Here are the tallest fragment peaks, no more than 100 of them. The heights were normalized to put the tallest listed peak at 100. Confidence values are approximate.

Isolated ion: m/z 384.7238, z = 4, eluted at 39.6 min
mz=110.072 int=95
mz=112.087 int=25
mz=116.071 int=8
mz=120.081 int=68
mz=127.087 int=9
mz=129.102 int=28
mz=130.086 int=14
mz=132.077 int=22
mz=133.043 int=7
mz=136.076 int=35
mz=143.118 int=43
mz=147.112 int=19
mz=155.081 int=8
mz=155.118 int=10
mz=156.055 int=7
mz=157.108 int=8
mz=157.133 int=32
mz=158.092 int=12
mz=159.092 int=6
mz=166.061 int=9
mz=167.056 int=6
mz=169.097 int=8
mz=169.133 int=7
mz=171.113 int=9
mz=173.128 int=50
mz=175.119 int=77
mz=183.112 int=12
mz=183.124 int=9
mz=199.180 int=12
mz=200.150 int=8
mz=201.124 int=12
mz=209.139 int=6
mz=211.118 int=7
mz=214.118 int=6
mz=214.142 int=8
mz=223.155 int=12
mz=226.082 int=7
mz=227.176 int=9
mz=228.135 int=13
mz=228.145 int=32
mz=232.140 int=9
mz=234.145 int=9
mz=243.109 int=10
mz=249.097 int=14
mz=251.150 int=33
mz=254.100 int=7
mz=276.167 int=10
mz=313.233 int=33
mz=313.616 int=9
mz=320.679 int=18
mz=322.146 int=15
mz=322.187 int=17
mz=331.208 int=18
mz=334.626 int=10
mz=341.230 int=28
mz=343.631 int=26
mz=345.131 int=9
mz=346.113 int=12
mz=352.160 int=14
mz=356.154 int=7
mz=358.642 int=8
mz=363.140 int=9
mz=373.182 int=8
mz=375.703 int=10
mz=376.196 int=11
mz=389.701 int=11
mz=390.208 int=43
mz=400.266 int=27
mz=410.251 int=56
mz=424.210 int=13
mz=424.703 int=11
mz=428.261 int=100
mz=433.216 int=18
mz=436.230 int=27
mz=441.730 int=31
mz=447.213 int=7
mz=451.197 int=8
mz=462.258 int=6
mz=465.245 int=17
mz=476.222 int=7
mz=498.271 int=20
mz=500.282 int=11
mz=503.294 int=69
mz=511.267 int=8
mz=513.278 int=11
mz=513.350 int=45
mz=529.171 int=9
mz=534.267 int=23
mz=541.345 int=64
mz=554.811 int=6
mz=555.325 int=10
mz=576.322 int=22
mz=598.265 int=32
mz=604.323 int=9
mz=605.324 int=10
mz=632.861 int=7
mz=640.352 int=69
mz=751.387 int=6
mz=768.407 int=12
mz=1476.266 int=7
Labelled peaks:
y1 +R: 175.119
y2 +T: 276.167
y3 +N: 390.208
y4 +L: 503.294
y5 +H: 640.352
y5++: 320.679
y6 +Q: 768.407
y7++ +N: 441.730
y8++ +L: 498.271
y9++ +L: 554.811
b2 +RA: 228.145
b3 +L: 341.230
b4 +S: 428.261
b5 +L: 541.345
y1-H2O: 157.108
y1-NH3: 158.092
y3-NH3: 373.182
y6-NH3: 751.387
y6-H2O++: 375.703
y6-NH3++: 376.196
y7-NH3++: 433.216
b2-NH3: 211.118
b4-H2O: 410.251
a2: 200.150
a3: 313.233
a4: 400.266
a5: 513.350
LS-CO internal: 173.128
LS-H2O internal: 183.112
LL-CO internal: 199.180
LS internal: 201.124
HL-CO internal: 223.155
LL internal: 227.176
LN internal: 228.135
NQ internal: 243.109
HL internal: 251.150
H immonium: 110.072
R-NH3 immonium: 112.087
Likeliest peptide: RALSLLNQHLNTR (0.99)
PTMs: none
Elemental formula: C65H114N24O19
Cleavages seen: 11 of 12
From protein: Eukaryotic translation elongation factor 1 gamma (eef1g, A0A8C4GRE2)
Protein's organism: Dicentrarchus labrax
Measured neutral mass: 1534.866 Da

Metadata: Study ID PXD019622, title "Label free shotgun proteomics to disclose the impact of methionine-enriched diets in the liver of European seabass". The material is from Dicentrarchus labrax. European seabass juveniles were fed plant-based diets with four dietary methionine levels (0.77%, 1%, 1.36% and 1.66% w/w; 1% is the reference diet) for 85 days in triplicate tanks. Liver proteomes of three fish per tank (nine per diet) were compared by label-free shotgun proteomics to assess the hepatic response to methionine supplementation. The sample: material: liver; time: 85 days of feeding. The sample was digested using trypsin. The peptides were measured on Q Exactive.